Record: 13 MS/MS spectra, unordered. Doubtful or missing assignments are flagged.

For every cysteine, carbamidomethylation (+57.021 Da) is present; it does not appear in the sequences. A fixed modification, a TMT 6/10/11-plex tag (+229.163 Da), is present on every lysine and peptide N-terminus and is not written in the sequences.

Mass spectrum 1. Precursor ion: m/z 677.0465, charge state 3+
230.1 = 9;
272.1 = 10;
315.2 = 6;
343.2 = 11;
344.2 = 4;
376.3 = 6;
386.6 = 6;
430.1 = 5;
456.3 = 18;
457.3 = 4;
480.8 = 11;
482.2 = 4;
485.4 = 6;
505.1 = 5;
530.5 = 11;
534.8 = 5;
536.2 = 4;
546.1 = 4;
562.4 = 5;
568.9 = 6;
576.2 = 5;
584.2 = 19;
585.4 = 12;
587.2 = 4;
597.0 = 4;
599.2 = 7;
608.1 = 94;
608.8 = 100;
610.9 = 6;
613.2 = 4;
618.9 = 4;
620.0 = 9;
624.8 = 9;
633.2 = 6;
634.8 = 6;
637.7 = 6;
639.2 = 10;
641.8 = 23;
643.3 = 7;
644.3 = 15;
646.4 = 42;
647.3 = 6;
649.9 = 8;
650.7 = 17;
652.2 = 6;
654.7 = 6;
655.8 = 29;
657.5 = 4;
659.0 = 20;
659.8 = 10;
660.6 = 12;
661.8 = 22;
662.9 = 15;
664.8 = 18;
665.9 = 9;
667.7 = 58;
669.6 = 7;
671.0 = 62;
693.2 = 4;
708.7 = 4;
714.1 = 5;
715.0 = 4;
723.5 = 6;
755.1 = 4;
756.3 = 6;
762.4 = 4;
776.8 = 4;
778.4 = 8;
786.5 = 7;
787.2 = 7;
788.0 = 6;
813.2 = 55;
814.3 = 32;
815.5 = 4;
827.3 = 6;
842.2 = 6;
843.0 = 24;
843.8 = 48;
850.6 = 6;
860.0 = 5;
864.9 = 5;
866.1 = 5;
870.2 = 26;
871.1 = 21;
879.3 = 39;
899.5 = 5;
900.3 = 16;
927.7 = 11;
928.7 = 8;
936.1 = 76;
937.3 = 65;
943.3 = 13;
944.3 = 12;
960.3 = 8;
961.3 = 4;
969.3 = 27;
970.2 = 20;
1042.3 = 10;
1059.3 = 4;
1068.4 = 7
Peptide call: ILQNDGVVTSLCARPR as its M+1 isotope
Confidence in the match: confident
Peaks accounted for: 272.1 y2, 456.3 b2, 457.3 b2 isotope, 480.8 y8++, 530.5 y9++, 584.2 b3, 608.1 y11++, 659.0 y5, 659.8 y5 isotope, 813.2 b5, 814.3 b5 isotope, 843.8 y15++, 870.2 b6, 879.3 b14++, 927.7 b15++, 943.3 y8-NH3, 960.3 y8, 961.3 y8 isotope, 969.3 b7, 970.2 b7 isotope, 1059.3 y9, 1068.4 b8

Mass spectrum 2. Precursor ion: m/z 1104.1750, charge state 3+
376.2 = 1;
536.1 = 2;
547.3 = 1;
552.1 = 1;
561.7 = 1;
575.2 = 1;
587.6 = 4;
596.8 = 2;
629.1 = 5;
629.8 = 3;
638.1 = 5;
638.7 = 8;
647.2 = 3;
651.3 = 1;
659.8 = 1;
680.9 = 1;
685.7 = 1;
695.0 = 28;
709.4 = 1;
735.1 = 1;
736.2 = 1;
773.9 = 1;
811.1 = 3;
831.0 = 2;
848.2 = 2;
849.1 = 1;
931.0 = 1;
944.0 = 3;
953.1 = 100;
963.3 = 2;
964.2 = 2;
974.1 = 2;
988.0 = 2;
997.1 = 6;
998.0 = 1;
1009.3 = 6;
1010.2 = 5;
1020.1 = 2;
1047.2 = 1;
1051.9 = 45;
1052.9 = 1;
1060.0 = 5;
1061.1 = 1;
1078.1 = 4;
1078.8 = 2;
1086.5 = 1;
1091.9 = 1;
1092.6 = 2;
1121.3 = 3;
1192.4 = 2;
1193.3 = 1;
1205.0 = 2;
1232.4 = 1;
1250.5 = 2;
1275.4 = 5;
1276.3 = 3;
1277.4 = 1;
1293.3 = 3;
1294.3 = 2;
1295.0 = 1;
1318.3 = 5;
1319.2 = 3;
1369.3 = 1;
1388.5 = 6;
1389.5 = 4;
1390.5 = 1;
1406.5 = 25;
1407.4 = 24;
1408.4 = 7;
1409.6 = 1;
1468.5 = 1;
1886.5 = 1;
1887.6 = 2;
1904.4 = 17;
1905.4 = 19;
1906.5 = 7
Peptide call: PFTCLDGTATIPFDQVNDDYCDCK
Confidence in the match: confident
Peaks accounted for: 647.2 b10++, 695.0 b11-H2O++, 811.1 y4, 848.2 b5, 849.1 b5 isotope, 953.1 y13++, 963.3 b6, 974.1 y5, 997.1 b16++, 1009.3 y14++, 1060.0 y15++, 1121.3 b8, 1275.4 b10-H2O, 1276.3 b10-H2O isotope, 1293.3 b10, 1294.3 b10 isotope, 1318.3 y8, 1319.2 y8 isotope, 1406.5 b11, 1407.4 b11 isotope, 1904.4 y13, 1905.4 y13 isotope

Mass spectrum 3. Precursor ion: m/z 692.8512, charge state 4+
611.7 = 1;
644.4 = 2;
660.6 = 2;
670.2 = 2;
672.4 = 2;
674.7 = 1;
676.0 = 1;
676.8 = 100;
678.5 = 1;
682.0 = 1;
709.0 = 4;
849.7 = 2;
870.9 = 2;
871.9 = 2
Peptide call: not identified

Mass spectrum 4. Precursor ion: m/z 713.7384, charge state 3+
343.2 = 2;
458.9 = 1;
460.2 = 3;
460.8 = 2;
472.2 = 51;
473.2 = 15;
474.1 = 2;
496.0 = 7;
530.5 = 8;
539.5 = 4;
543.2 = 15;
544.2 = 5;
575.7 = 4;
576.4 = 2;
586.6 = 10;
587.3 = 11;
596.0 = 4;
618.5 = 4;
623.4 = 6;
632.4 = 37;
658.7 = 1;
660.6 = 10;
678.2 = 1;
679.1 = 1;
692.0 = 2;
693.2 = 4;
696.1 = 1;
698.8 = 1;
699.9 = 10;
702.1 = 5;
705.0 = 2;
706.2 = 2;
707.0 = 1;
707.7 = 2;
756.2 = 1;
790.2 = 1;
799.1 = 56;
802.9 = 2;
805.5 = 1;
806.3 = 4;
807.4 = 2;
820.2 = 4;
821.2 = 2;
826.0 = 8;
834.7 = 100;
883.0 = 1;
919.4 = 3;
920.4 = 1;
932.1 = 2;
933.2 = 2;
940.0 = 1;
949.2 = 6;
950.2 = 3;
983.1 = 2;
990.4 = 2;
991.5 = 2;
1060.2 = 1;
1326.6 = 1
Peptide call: LPN(-17.03)GLVIASLENYAPLSR
Confidence in the match: leaning
Peaks accounted for: 343.2 b1, 472.2 y4, 473.2 y4 isotope, 539.5 b9++, 543.2 y5, 544.2 y5 isotope, 586.6 b10-H2O++, 596.0 b10++, 660.6 b11++, 706.2 y6, 707.0 y6 isotope, 799.1 b13++, 806.3 b6, 807.4 b6 isotope, 820.2 y7, 821.2 y7 isotope, 834.7 b14++, 919.4 b7, 920.4 b7 isotope, 949.2 y8, 950.2 y8 isotope, 990.4 b8

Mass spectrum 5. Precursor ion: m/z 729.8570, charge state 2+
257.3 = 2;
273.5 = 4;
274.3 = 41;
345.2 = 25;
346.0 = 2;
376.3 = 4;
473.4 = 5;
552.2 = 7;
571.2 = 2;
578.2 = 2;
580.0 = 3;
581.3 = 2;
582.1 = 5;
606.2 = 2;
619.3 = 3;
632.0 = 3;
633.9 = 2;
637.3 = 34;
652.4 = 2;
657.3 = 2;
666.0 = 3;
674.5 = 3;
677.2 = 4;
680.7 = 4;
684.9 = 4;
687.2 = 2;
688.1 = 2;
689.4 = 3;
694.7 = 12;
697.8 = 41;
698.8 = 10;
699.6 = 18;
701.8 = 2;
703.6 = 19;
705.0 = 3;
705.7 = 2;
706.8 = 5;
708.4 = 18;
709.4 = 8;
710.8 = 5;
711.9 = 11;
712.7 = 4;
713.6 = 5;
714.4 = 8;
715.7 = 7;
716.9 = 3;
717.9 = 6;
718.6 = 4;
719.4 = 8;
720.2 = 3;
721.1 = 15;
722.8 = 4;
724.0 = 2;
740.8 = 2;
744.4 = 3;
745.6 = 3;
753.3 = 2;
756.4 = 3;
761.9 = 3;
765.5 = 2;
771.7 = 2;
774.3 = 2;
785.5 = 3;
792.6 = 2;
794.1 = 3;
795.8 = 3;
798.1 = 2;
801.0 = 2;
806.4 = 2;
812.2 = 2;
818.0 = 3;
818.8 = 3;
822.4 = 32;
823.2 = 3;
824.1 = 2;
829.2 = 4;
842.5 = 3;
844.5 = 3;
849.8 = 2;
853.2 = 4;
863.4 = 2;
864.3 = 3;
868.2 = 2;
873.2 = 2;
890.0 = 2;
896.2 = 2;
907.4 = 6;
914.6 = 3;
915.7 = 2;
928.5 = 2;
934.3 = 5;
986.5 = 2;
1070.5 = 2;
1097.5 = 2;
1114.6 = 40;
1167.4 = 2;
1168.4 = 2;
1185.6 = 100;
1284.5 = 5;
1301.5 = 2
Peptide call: N(+0.98)NFTDFTDVR
Confidence in the match: confident
Peaks accounted for: 274.3 y2, 345.2 b1, 619.3 y5-H2O, 637.3 y5, 689.4 b4-H2O, 721.1 precursor-H2O++, 822.4 b5, 823.2 b5 isotope, 1070.5 b7, 1114.6 y9, 1185.6 b8, 1284.5 b9

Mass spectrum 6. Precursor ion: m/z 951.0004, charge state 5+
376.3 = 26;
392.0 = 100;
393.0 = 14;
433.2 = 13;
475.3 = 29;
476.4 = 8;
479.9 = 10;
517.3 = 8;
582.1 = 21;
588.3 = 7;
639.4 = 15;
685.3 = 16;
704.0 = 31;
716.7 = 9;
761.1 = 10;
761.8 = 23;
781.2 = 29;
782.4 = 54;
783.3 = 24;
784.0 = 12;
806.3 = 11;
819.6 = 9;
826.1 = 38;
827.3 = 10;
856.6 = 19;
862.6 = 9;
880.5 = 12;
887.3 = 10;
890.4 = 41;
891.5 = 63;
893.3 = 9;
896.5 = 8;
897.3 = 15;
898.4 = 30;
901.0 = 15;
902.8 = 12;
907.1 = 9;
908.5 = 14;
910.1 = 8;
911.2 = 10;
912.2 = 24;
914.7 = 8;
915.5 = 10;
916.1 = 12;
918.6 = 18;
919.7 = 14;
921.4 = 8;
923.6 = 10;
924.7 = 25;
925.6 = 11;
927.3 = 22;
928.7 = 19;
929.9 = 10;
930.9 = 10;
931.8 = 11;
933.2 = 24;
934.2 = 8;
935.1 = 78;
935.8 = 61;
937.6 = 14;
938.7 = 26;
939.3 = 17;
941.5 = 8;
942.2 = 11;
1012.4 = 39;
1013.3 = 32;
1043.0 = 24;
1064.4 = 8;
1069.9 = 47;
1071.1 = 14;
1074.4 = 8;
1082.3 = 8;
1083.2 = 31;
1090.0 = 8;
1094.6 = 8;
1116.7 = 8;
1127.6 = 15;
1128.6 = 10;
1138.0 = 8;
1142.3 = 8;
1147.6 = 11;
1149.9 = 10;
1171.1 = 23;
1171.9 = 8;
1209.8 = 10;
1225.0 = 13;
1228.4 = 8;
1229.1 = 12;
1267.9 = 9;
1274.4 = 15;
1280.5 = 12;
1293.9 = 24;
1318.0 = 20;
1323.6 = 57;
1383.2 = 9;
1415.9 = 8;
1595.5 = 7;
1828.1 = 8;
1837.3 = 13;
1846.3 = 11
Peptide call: KEDSDEDEDEEDEDDSDEDEDDEEEDEFEPPIVK as its M+3 isotope
Confidence in the match: confident
Peaks accounted for: 376.3 y1, 392.0 y5++, 475.3 y2, 476.4 y2 isotope, 517.3 b5++, 582.1 b6++, 588.3 y3, 639.4 b7++, 685.3 y4, 704.0 b8++, 782.4 y5, 783.3 y5 isotope, 826.1 b10++, 890.4 b11++, 918.6 b4, 1012.4 b13++, 1069.9 b14++, 1127.6 b15++, 1171.1 b16++, 1228.4 b17++

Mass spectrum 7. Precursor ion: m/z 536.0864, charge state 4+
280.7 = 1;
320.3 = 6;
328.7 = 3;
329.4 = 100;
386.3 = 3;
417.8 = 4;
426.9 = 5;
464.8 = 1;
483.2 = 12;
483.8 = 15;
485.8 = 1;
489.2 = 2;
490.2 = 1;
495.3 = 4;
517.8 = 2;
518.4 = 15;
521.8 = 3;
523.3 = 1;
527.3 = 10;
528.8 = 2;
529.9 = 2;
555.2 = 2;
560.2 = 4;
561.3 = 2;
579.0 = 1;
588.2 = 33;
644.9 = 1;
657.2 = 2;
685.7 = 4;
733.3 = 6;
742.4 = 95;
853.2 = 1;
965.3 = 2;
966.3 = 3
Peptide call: EPVPSILPPPLIPPSK as its M+2 isotope
Confidence in the match: leaning
Peaks accounted for: 329.4 y4++, 483.2 b7++, 527.3 a3, 555.2 b3, 560.2 y3, 561.3 y3 isotope, 588.2 y9++, 657.2 y4, 742.4 b12++, 965.3 b7

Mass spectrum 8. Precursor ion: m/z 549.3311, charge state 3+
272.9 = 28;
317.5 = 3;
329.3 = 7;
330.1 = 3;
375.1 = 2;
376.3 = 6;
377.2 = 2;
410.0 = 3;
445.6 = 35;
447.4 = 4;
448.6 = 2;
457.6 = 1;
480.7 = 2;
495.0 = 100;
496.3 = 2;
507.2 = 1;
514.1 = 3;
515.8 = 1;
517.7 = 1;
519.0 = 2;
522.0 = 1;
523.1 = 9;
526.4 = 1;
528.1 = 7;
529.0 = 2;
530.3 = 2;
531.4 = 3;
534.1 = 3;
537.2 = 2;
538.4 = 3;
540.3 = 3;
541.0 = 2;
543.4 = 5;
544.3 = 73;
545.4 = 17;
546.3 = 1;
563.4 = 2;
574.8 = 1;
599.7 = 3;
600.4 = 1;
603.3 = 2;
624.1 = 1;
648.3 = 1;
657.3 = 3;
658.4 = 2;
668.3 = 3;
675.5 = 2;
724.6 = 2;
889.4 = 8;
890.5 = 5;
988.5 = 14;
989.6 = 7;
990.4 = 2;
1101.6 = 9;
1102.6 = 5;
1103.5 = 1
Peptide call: TVVCEAVIPAK as its M+1 isotope
Confidence in the match: confident
Peaks accounted for: 272.9 y3++, 329.3 y4++, 376.3 y1, 377.2 y1 isotope, 445.6 b6++, 495.0 b7++, 544.3 y3, 545.4 y3 isotope, 889.4 b6, 890.5 b6 isotope, 988.5 b7, 989.6 b7 isotope, 1101.6 b8, 1102.6 b8 isotope

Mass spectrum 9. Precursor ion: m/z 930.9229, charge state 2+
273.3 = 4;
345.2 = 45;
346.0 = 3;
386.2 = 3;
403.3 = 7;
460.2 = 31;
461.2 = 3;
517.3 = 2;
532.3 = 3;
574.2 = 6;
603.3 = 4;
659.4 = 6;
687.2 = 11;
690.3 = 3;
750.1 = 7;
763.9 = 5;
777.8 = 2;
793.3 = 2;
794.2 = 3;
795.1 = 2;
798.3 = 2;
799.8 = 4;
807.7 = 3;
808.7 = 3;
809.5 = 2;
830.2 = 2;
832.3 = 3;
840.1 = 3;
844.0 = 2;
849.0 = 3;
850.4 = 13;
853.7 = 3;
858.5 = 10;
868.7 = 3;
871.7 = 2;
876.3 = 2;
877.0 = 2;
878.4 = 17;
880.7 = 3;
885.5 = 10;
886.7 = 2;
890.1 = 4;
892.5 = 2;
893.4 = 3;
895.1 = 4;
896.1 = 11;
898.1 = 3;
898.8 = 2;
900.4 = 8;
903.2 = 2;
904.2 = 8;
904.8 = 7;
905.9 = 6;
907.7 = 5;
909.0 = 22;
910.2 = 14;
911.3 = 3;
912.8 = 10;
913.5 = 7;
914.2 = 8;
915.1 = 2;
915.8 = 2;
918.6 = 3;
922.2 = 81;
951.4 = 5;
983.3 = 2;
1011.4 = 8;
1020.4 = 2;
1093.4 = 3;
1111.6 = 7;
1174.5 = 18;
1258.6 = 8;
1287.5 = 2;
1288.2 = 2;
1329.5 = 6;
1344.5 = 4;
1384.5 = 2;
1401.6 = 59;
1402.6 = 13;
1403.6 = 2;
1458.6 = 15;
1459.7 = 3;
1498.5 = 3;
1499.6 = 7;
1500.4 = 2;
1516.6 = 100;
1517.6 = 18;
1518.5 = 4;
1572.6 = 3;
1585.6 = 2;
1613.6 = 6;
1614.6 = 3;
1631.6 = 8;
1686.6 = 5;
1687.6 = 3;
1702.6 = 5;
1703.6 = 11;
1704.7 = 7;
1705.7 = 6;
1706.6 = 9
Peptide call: N(+0.98)DGGIYTCFAENNR
Confidence in the match: confident
Peaks accounted for: 345.2 b1, 386.2 y3-NH3, 403.3 y3, 460.2 b2, 461.2 b2 isotope, 517.3 b3, 532.3 y4, 574.2 b4, 603.3 y5, 659.4 a5, 687.2 b5, 832.3 b6-H2O, 850.4 b6, 893.4 y7-NH3, 922.2 precursor-H2O++, 951.4 b7, 1011.4 y8, 1093.4 b8-H2O, 1111.6 b8, 1174.5 y9, 1258.6 b9, 1329.5 b10, 1344.5 y11, 1384.5 y12-NH3, 1401.6 y12, 1402.6 y12 isotope, 1458.6 b11, 1459.7 b11 isotope, 1499.6 y13-NH3, 1500.4 y13-NH3 isotope, 1516.6 y13, 1517.6 y13 isotope, 1572.6 b12, 1686.6 b13, 1687.6 b13 isotope

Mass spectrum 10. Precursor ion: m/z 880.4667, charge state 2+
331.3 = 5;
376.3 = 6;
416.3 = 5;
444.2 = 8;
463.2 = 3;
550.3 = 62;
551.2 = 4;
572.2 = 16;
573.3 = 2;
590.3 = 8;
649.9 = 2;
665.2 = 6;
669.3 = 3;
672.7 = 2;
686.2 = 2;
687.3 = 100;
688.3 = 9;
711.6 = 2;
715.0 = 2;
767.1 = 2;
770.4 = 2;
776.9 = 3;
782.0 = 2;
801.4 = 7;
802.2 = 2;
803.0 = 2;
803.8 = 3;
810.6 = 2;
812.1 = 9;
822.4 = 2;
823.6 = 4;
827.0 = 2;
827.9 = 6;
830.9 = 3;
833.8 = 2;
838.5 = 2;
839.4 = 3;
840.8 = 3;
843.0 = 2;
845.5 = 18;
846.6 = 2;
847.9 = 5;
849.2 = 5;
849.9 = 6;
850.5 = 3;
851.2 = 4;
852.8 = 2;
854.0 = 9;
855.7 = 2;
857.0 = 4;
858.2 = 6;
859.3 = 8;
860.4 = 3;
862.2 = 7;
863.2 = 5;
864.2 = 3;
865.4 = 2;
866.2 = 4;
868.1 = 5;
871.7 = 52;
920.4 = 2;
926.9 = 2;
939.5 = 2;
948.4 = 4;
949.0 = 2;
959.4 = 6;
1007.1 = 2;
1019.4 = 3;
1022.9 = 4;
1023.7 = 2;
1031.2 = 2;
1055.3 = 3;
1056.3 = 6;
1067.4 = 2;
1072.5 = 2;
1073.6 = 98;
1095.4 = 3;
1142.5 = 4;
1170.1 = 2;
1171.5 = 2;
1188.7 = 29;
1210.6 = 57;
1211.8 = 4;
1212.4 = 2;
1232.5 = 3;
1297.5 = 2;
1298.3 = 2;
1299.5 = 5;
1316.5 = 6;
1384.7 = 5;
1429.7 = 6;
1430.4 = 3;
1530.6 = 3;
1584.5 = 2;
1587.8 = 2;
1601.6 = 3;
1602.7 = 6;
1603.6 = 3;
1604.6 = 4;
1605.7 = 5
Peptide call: TIQN(+0.98)NFFDSSK
Confidence in the match: confident
Peaks accounted for: 331.3 b1, 376.3 y1, 416.3 a2, 444.2 b2, 463.2 y2, 550.3 y3, 551.2 y3 isotope, 572.2 b3, 573.3 b3 isotope, 665.2 y4, 669.3 b4-H2O, 687.3 b4, 688.3 b4 isotope, 801.4 b5, 802.2 b5 isotope, 812.1 y5, 871.7 precursor-H2O++, 948.4 b6, 959.4 y6, 1073.6 y7, 1095.4 b7, 1188.7 y8, 1210.6 b8, 1297.5 b9, 1298.3 b9 isotope, 1299.5 y9-NH3, 1316.5 y9, 1384.7 b10, 1429.7 y10

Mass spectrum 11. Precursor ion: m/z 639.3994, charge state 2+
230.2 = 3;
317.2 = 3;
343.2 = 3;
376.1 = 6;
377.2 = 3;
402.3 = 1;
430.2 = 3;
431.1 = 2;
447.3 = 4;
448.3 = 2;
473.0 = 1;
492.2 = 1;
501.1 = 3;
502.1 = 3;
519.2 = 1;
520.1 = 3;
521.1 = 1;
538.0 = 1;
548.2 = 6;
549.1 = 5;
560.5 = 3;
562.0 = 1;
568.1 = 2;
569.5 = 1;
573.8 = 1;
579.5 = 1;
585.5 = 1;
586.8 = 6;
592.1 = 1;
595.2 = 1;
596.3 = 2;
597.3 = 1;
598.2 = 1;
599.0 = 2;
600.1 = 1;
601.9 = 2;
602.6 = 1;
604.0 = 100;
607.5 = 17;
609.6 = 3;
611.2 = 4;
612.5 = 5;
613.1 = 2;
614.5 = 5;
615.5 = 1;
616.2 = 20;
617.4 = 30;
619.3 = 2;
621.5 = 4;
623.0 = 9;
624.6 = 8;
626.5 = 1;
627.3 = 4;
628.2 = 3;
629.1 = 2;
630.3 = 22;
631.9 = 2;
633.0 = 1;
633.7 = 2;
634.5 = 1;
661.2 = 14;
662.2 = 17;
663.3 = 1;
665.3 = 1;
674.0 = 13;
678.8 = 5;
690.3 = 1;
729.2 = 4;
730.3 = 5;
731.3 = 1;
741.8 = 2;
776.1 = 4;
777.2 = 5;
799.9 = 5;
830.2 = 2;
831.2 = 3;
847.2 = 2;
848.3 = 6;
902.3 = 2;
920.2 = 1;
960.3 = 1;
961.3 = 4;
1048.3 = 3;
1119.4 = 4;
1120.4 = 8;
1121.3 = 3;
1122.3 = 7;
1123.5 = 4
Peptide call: SLADITAK as its M+1 isotope
Confidence in the match: confident
Peaks accounted for: 317.2 b1, 376.1 y1, 447.3 y2, 501.1 b3, 548.2 y3, 616.2 b4, 661.2 y4, 729.2 b5

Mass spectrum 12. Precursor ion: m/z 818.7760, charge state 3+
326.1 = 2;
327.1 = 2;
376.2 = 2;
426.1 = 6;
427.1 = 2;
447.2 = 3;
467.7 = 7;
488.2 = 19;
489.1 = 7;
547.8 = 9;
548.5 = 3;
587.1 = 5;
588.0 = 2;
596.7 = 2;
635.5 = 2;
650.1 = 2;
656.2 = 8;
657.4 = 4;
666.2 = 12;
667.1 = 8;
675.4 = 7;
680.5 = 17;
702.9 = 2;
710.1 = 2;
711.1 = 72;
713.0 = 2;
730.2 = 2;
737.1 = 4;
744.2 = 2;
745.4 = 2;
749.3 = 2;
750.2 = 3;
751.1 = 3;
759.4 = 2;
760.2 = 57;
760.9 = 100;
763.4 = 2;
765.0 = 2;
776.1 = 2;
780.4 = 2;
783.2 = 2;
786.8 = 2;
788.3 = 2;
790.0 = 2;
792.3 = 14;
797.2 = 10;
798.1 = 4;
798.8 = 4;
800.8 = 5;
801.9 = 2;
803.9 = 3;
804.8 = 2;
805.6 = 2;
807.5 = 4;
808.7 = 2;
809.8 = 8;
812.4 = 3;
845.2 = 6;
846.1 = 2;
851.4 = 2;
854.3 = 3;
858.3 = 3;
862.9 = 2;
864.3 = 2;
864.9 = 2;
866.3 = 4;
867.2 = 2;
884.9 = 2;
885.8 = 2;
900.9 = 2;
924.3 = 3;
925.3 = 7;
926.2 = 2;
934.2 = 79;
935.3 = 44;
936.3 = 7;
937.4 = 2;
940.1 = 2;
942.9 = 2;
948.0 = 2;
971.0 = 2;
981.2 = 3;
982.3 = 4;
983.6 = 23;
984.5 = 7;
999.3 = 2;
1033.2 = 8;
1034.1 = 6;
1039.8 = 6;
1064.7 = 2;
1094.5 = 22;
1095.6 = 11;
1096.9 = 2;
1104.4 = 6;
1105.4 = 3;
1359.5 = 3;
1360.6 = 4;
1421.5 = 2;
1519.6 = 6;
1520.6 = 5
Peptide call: ESPIPIDIPSAAVPSYVPESR as its M+1 isotope
Confidence in the match: confident
Peaks accounted for: 488.2 y4, 489.1 y4 isotope, 547.8 b8++, 587.1 y5, 588.0 y5 isotope, 656.2 b4, 666.2 b11-H2O++, 680.5 y13++, 711.1 b12++, 750.2 y6, 760.9 b13++, 866.3 b6, 867.2 b6 isotope, 934.2 y8, 935.3 y8 isotope, 983.6 b17++, 1094.5 b8, 1095.6 b8 isotope, 1104.4 y10, 1105.4 y10 isotope, 1359.5 y13, 1519.6 b13, 1520.6 b13 isotope

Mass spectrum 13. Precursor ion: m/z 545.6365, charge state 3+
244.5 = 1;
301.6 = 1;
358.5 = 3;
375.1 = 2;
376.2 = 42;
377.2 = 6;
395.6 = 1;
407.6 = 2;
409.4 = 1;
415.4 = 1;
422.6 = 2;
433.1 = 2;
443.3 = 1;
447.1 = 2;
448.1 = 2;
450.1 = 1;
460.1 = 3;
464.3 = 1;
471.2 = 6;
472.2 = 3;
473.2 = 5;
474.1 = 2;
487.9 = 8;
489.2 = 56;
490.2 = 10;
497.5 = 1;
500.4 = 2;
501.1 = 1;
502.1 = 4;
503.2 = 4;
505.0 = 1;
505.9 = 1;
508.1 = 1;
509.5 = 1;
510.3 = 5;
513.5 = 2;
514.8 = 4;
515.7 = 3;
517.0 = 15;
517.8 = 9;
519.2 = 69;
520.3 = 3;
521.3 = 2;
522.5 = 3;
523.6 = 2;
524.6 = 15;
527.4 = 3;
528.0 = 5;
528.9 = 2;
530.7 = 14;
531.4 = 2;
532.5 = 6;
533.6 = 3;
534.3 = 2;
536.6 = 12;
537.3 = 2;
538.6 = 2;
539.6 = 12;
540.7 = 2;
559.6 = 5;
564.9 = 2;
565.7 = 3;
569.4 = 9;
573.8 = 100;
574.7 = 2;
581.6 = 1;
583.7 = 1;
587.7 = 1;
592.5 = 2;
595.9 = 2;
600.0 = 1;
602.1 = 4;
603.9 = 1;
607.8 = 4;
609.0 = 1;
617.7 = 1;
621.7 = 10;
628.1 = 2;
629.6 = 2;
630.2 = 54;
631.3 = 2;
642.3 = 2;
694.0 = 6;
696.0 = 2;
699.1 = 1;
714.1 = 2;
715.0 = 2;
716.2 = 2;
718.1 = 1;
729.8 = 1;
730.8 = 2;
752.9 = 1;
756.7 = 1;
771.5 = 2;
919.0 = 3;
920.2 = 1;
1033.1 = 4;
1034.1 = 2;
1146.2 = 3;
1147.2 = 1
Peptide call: EQDGGSDLN(+0.98)IK
Confidence in the match: doubtful
Competing matches: EQDGGSDLNIK as its M+1 isotope - doubtful
Either deamidation, or the instrument picked a heavier isotope.
Peaks accounted for under the best match: 376.2 y1, 377.2 y1 isotope, 489.2 y2 or y7++, 539.6 precursor-H2O+++, 573.8 b9++, 602.1 b3, 621.7 b10-H2O++ or b10-NH3++, 630.2 b10++, 716.2 b5

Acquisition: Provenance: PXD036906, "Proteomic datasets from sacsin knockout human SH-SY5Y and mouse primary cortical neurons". Sample: Mus musculus. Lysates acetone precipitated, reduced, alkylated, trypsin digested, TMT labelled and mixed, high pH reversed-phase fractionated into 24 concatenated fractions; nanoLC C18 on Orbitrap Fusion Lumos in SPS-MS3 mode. Enzymatic digestion was performed using trypsin. Peptide fragmentation: CID. The fragment scans are low resolution (about ±0.5 m/z).